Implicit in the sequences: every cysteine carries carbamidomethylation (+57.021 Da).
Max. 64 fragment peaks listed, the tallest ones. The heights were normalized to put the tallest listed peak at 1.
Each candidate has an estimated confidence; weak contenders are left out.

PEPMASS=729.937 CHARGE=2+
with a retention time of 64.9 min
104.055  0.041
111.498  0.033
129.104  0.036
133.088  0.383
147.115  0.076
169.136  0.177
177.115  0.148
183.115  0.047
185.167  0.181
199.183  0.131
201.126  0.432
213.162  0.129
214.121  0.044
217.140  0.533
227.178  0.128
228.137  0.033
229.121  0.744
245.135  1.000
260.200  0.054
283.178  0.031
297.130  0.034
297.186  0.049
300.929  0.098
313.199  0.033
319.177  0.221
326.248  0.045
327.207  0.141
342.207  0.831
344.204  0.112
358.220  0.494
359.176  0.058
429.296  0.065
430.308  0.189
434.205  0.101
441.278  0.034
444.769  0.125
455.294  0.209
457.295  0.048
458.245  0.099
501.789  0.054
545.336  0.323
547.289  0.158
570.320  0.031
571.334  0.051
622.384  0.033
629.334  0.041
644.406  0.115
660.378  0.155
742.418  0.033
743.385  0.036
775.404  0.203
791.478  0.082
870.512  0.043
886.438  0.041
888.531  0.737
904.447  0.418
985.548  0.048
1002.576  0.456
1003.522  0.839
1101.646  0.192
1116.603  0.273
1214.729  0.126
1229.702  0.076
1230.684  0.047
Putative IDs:
- IMLVNPFVN(deam)GLIK - 99%
Elemental formula: C69H115N15O17S; Explained intensity: 44%; Bond coverage: 10 of 12; Protein match: Hydrolase (CKN69_07760, A0A7Z8D002); Location: 178-190
Ion assignments: 104.055 -> imm M, 129.104 -> y1-H2O, 147.115 -> y1, 217.140 -> a2, 245.135 -> b2, 260.200 -> y2, 327.207 -> internal LVN, 344.204 -> internal MLV, 358.220 -> b3, 359.176 -> internal NPF, 429.296 -> a4, 430.308 -> y4, 444.769 -> y8++, 457.295 -> b4, 458.245 -> internal VNPF, 501.789 -> y9++, 545.336 -> y5, 571.334 -> b5, 629.334 -> internal PFVN(deam)GL, 644.406 -> y6, 791.478 -> y7, 888.531 -> y8, 985.548 -> y9-NH3, 1002.576 -> y9, 1101.646 -> y10, 1214.729 -> y11

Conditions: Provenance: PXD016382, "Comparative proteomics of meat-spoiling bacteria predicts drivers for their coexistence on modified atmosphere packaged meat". Sample details: material: bacterial cells; medium: meat simulation medium; time: exponential growth phase. The protease here was trypsin. Spectra from Q Exactive HF-X, fragmentation method HCD.